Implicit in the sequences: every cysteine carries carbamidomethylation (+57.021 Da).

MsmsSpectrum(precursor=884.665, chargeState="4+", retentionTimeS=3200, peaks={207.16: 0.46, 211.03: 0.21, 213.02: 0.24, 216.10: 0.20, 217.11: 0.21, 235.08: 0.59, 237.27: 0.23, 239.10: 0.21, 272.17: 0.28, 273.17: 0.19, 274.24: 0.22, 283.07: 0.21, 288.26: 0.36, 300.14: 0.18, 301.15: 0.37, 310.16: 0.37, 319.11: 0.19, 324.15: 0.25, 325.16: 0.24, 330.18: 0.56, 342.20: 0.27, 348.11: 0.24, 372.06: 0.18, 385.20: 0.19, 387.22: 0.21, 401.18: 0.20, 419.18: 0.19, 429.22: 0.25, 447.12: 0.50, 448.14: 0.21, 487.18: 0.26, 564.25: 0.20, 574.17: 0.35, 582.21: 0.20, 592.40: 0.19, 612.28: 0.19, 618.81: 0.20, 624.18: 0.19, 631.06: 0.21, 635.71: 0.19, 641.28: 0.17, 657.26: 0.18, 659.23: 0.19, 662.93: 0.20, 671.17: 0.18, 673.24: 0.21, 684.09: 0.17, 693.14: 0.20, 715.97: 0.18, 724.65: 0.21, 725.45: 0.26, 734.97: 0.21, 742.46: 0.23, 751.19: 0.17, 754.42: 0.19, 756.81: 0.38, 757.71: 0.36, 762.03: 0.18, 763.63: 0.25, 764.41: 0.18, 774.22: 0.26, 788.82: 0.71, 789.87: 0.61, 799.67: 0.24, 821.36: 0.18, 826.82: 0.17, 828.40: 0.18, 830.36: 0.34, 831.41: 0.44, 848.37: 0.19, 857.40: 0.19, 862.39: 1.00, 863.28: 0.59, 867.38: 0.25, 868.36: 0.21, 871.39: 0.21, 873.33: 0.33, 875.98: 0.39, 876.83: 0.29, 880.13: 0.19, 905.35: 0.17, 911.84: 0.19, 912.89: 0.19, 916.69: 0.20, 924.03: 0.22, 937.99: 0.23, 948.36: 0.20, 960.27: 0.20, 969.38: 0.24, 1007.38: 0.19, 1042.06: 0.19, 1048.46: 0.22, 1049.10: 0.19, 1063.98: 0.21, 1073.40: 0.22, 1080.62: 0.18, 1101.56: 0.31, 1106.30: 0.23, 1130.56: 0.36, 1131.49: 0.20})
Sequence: FSIAYWHTFTADGTDVFGAATM(ox)QRPWDHYK
Match confidence: firm, 99%
Mods: oxidation on M22
Molecular formula: C164H223N41O46S
Calculated monoisotopic mass: 3534.6092 Da
Explained intensity: 29%
Bond coverage: 13 of 29
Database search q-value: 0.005
From protein: Xylose isomerase (xylA, P0CI80)
Measured neutral mass: 3534.631 Da
Labelled peaks:
  207.16 a2
  217.11 b2-H2O
  235.08 b2
  310.16 y2
  330.18 b3-H2O
  348.11 b3
  401.18 b4-H2O
  419.18 b4
  429.22 y3-H2O
  447.12 y3
  564.25 b5-H2O
  582.21 b5
  788.82 y13^2
  857.40 b15^2
  862.39 y14^2
  905.35 b7
  911.84 y15^2
  969.38 y16^2
  1048.46 y18^2
  1101.56 y28^3
  1106.30 y19^2
  1130.56 b21^2 or y29^3

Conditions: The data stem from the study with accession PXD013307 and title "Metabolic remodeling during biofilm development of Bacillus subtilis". The sample derives from Bacillus subtilis subsp. subtilis NCIB 3610 = ATCC 6051 = DSM 10. The sample: strain: NCIB 3610; material: pellicle biofilm cells; time: 28 h. Proteolysis: trypsin. Tandem mass spectra were obtained by HCD. Low-resolution MS/MS; allow 0.5 m/z on fragment masses.